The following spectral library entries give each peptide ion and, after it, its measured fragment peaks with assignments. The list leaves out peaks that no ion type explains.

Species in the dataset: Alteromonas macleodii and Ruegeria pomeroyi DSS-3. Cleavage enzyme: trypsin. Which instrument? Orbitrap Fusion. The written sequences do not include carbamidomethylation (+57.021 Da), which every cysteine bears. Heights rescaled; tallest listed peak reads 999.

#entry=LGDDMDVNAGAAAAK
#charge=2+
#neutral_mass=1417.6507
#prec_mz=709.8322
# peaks
171.113 : 336 = b2, 173.056 : 83 = int GD, 186.087 : 61 = int NA, 200.103 : 72 = int AGA, 200.139 : 60 = y2-H2O
214.119 : 82 = int VN, 218.150 : 330 = y2, 219.080 : 107 = int DM-CO, 231.061 : 129 = int DD, 243.109 : 59 = int NAG
247.075 : 206 = int DM, 271.140 : 135 = int AGAA, 286.139 : 388 = b3, 288.082 : 432 = int GDD, 289.187 : 360 = y3
314.145 : 96 = int NAGA, 342.177 : 137 = int VNAG, 360.224 : 436 = y4, 362.101 : 244 = int DDM, 383.156 : 128 = b4-H2O
401.166 : 527 = b4, 419.123 : 83 = int GDDM, 431.262 : 177 = y5, 477.129 : 128 = int DDMD, 488.283 : 586 = y6
532.207 : 73 = b5, 559.320 : 460 = y7, 629.222 : 100 = b6-H2O, 647.234 : 130 = b6, 653.286 : 60 = y14++
656.336 : 108 = y8-NH3, 673.362 : 999 = y8, 772.431 : 597 = y9, 870.435 : 59 = y10-NH3, 887.458 : 911 = y10
1018.500 : 327 = y11, 1133.526 : 195 = y12, 1248.554 : 114 = y13, 1305.574 : 310 = y14
END
How sure: confident, 99%

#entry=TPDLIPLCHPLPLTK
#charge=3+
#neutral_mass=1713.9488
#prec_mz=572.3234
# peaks
171.113 : 390 = a2, 183.149 : 287 = int IP-CO, 185.092 : 157 = int PD-CO, 199.107 : 219 = b2, 201.123 : 249 = int DL-CO
211.144 : 278 = int IP, 213.087 : 692 = int PD, 229.118 : 325 = int DL, 230.150 : 94 = y2-H2O, 248.160 : 341 = y2
270.104 : 91 = int CH-CO, 294.181 : 63 = int PLT-H2O, 296.123 : 79 = b3-H2O, 298.097 : 93 = int CH, 312.191 : 114 = int PLT
314.134 : 365 = b3, 326.171 : 716 = int PDL, 371.174 : 252 = int PLC, 399.223 : 119 = a4, 403.251 : 55 = y7++
409.207 : 55 = b4-H2O, 427.218 : 284 = b4, 439.254 : 155 = int PDLI, 458.297 : 694 = y4, 483.266 : 96 = y8++
508.233 : 240 = int PLCH, 512.309 : 88 = a5, 538.640 : 151 = y14+++, 539.807 : 68 = y9++, 540.304 : 176 = b5
579.325 : 68 = y10-H2O++, 588.333 : 999 = y10++, 644.875 : 147 = y11++, 668.433 : 651 = y6, 718.369 : 306 = int PLCHPL
758.934 : 55 = y13++, 787.486 : 70 = y7-H2O, 805.491 : 152 = y7, 965.523 : 150 = y8, 1078.603 : 61 = y9
1175.659 : 517 = y10
END
How sure: confident, 99%